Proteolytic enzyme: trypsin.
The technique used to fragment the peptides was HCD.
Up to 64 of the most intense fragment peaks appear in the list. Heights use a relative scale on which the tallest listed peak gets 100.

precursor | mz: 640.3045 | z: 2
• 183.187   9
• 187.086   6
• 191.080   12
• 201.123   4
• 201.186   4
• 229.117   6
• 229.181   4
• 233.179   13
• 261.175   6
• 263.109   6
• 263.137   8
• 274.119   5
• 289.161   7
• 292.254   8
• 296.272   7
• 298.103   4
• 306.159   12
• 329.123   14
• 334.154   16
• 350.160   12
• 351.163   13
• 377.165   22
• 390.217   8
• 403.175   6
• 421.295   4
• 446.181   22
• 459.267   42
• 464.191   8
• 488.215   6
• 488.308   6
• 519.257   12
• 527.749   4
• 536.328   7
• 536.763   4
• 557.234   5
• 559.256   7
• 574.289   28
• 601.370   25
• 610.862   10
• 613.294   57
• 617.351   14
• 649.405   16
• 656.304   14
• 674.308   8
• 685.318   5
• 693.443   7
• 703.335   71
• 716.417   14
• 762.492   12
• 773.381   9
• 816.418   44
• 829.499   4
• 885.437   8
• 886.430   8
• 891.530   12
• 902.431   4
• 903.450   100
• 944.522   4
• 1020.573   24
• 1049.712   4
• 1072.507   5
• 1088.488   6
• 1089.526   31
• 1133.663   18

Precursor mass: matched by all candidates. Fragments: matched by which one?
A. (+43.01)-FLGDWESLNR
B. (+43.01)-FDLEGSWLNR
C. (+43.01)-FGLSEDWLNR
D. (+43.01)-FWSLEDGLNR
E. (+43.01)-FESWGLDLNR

Answer: D
Matched ions (b and y): 3 for A, 3 for B, 3 for C, 9 for D and 3 for E.

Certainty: high, 99%
Assigned peaks: 191.080 (b1), 201.123 (int SL), 274.119 (int WS), 289.161 (y2), 446.181 (b3-18), 459.267 (y4), 464.191 (b3), 574.289 (y5), 685.318 (y6-18), 703.335 (y6), 816.418 (y7), 885.437 (y8-18), 886.430 (y8-17), 903.450 (y8), 1072.507 (y9-17), 1089.526 (y9)